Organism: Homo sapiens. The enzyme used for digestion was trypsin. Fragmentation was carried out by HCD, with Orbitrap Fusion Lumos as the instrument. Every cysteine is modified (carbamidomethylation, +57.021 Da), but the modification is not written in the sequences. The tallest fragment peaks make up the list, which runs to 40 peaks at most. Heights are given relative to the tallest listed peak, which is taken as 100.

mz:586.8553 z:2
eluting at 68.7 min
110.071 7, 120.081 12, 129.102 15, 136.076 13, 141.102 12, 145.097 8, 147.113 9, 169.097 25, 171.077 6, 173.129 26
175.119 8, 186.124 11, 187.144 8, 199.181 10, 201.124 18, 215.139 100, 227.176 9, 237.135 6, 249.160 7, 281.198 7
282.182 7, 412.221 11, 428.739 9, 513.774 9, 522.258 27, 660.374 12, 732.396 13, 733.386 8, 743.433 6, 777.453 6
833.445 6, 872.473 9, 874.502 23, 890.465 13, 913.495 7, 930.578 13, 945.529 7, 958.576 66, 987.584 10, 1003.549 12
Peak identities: b2-NH3 (169.097); b2 (186.124); y2 (215.139); b3-H2O (281.198); b3-NH3 (282.182); y8 (777.453); y9 (874.502); a10 (930.578); b10 (958.576); y10 (987.584)
Plausible peptides:
#1 GKLPPGPTPLPV (0.75)